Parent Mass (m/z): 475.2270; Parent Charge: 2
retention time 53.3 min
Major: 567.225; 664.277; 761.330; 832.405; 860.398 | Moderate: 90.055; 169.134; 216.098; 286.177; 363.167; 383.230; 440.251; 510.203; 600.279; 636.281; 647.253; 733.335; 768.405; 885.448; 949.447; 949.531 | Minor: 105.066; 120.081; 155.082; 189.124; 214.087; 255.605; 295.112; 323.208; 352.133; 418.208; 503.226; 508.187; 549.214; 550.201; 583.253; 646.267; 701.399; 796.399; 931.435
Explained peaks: 90.06 -> y1, 189.12 -> y2, 286.18 -> y3, 383.23 -> y4, 440.25 -> y5, 216.10 -> b2, 363.17 -> b3, 510.20 -> b4, 567.23 -> b5, 664.28 -> b6, 761.33 -> b7, 860.40 -> b8, 503.23 -> b5-CH4SO, 549.21 -> b5-H2O, 550.20 -> b5-NH3, 600.28 -> b6-CH4SO, 646.27 -> b6-H2O, 647.25 -> b6-NH3, 796.40 -> b8-CH4SO, 636.28 -> a6, 733.34 -> a7, 832.41 -> a8, 949.45 -> precursor, 155.08 -> int GP, 295.11 -> int FM[+15.9949], 352.13 -> int FM[+15.9949]G, 120.08 -> imm F
Sequence: SQFM[+15.9949]GPPVA, high
Mods: oxidation on M4; Chemical formula: C42H64N10O13S; Error: +2.0 ppm; Share of listed intensity explained: 87%; Source protein: Cbp/p300-interacting transactivator 2 (CITED2, Q99967); Residues: 96-104; Species: Homo sapiens; Precursor neutral mass: 948.439 Da

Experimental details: In terms of species, the sample is from Homo sapiens. Sample conditions: run type: fraction series; strain: SK-N-MC expressing HLA-A*02:01; material: cells; health: Ewing sarcoma; treatment: untreated; extract: HLA class I peptides (bb7.2 immunoprecipitation); fraction: 7. The experiment did not involve protease digestion of the sample. Recorded on Orbitrap Fusion.